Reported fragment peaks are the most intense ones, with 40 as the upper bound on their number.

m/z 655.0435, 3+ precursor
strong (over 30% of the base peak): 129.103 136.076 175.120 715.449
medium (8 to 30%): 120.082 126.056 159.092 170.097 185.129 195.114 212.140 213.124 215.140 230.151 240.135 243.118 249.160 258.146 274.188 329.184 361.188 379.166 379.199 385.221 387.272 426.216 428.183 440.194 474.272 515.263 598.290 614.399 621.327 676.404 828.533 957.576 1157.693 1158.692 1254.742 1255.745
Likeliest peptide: [+57.0215]-VTWAPPPSIELTNLLVR
Confidence: 70%
Labelled peaks: 129.103 [a1], 159.092 [imm W], 175.120 [y1], 195.114 [internal PP], 215.140 [internal LT], 230.151 [a2], 240.135 [b2-18], 258.146 [b2], 274.188 [y2], 329.184 [internal LTN], 379.199 [internal PPPS], 387.272 [y3], 426.216 [b3-18], 515.263 [b4], 614.399 [y5], 621.327 [internal PPPSIE], 676.404 [y12^2+], 715.449 [y6], 828.533 [y7], 957.576 [y8], 1157.693 [y10], 1158.692 [y10 M+1], 1254.742 [y11], 1255.745 [y11 M+1]

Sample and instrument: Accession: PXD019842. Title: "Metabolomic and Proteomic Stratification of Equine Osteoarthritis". The sample was sourced from Equus caballus. Conditions of this sample: material: synovial fluid; extract: ProteoMiner depleted. Proteins were cut into peptides with trypsin. The spectra were recorded on Q Exactive.